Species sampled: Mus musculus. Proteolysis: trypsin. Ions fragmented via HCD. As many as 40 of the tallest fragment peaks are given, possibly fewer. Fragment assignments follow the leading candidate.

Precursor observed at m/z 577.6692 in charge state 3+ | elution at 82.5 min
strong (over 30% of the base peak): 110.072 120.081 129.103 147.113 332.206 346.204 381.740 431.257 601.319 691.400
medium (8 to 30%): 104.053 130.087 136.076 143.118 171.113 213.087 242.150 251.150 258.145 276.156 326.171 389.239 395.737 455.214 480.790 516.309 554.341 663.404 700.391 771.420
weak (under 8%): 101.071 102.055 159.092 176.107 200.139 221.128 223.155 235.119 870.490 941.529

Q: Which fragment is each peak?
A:
y1 +K	147.113
y2 +E	276.156
y3 +L	389.239
y5 +PD	601.319
y6 +V	700.391
y7 +A	771.420
y8 +V	870.490
y9 +A	941.529
b2 +LG	171.113
b5 +RLN	554.341
b6 +H	691.400
b6 2+	346.204
b7 2+ +V	395.737
b8 2+ +A	431.257
b9 2+ +V	480.790
b10 2+ +A	516.309
y1-H2O	129.103
y1-NH3	130.087
y2-H2O	258.145
a2	143.118
a6	663.404
int(PD)	213.087
int(AVA)	242.150
int(PDL)	326.171
int(PDLE)	455.214
imm. E	102.055
imm. H	110.072

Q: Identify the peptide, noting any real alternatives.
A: LGRLNHVAVAVPDLEK
Confidence in the match: 0.99